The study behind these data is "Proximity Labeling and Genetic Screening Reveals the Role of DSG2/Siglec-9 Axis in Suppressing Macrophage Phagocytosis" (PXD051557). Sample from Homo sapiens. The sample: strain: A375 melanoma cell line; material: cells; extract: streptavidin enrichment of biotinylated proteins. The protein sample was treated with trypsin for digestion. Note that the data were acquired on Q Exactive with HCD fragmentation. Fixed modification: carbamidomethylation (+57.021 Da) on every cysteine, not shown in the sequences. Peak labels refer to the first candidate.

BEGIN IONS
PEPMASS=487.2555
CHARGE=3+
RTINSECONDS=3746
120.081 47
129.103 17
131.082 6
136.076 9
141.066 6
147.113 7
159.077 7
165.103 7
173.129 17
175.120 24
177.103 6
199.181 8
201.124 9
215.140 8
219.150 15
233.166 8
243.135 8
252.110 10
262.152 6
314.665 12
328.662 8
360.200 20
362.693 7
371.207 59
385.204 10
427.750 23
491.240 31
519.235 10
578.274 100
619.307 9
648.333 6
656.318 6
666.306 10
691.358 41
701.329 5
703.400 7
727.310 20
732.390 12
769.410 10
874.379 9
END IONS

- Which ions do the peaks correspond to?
  120.081 = imm(F) | 173.129 = int. LS-CO | 175.120 = y1 | 201.124 = int. LS | 252.110 = b2 | 328.662 = b5++ | 360.200 = y3 | 385.204 = b6++ | 491.240 = y4 | 578.274 = y5 | 656.318 = b5 | 691.358 = y6

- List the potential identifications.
  HNKEFLLSMANR
Estimated confidence: 99%
Other candidates: none close